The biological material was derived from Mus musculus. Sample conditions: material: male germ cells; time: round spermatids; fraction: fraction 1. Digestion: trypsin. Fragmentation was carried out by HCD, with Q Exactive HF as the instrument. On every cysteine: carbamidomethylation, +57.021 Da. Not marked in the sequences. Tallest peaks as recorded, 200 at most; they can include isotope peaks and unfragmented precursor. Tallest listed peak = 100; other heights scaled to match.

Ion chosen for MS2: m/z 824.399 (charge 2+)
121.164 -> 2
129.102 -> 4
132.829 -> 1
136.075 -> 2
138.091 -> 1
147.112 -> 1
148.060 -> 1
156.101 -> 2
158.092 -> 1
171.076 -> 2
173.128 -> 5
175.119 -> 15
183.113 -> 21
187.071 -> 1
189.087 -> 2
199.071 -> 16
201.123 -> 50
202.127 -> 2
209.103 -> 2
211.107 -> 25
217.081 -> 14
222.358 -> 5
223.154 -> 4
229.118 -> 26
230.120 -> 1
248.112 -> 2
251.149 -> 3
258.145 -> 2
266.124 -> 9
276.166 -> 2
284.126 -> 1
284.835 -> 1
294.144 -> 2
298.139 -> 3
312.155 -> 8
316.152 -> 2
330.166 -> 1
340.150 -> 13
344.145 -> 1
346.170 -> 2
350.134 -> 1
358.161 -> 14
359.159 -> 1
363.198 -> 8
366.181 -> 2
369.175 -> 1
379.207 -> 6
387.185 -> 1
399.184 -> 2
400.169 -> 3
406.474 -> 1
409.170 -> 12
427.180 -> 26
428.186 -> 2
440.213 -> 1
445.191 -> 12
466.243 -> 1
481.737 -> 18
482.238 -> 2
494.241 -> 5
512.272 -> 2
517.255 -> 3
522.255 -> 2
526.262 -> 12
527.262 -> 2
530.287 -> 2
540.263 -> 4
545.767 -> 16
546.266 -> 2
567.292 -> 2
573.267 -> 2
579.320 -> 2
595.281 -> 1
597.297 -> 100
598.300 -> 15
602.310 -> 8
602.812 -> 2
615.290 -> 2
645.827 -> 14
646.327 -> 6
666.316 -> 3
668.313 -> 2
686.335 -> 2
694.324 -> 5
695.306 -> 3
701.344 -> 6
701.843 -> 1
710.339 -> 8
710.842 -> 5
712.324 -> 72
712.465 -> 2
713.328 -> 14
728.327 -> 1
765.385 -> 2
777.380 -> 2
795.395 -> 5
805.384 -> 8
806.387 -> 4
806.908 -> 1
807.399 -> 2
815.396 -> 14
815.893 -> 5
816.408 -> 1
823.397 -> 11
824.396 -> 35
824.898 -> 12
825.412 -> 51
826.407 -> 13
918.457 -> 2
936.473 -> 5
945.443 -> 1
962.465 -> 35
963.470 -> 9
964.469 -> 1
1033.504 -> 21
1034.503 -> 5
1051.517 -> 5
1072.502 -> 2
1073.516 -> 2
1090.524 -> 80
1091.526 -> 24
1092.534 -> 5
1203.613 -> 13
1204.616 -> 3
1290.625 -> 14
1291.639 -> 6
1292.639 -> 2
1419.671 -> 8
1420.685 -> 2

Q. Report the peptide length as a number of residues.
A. The peptide is 15 residues long.

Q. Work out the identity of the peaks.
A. y5 597.297, y10 1090.524, y6 712.324, a2 201.123, p^2+ 824.396, y8 962.465, b2 229.118, b4-H2O 427.180, b2-H2O 211.107, y10 isotope 1091.526, y9 1033.504, y8^2+ 481.737, y10^2+ 545.767, int(ES-H2O) 199.071, y1 175.119, y5 isotope 598.300, b3 358.161, int(ES) 217.081, y6 isotope 713.328, p-H2O^2+ 815.396, y12^2+ 645.827, y12 1290.625, b3-H2O 340.150, y11 1203.613, y4 526.262, b4 445.191, p^2+ isotope 824.898, int(GAH) 266.124, y8 isotope 963.470, y13^2+ 710.339, y11^2+ 602.310, y3 363.198, b8-H2O 805.384, y13 1419.671, y12^2+ isotope 646.327, y12 isotope 1291.639, y13-H2O^2+ 701.344, int(IGAH) 379.207, y6-H2O 694.324, p-H2O^2+ isotope 815.893, y9 isotope 1034.503, b9 936.473, y10 2nd isotope 1092.534, b10 1051.517, y13^2+ isotope 710.842, b8-H2O isotope 806.387, int(HL-CO) 223.154, b5-H2O 540.263, y9^2+ 517.255, int(HL) 251.149, y6-NH3 695.306, int(VES-H2O) 298.139, y11 isotope 1204.616, b7 686.335, y13 isotope 1420.685, int(SIG) 258.145, y10^2+ isotope 546.266, y2 276.166, int(AH) 209.103, int(ST-H2O) 171.076, y11^2+ isotope 602.812, b9-H2O 918.457, y12 2nd isotope 1292.639, a2 isotope 202.127, b4-H2O isotope 428.186, b7-H2O 668.313, y10-H2O 1072.502, b6 615.290, int(VES) 316.152, imm Y 136.075, y3-NH3 346.170, y4 isotope 527.262, int(ST) 189.087, y8^2+ isotope 482.238, int(ESIG) 387.185, b2 isotope 230.120, a3 330.166, int(N(deam)A) 187.071, y13-H2O^2+ isotope 701.843, y8 2nd isotope 964.469, y1-NH3 158.092, int(N(deam)AY) 350.134, y8-NH3 945.443

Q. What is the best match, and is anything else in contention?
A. EVESIGAHLN(deam)AYSTR [high, 99%]

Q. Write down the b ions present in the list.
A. b2, b3, b4, b6, b7, b9 and b10.

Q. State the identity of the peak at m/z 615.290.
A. m/z 615.290: b6, the first 6 residues (EVESIG), charge 1+.

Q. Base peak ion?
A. The annotation at m/z 597.297 is y5, which stands for the last 5 residues (AYSTR), charge 1+.

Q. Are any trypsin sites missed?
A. Missed cleavages: none.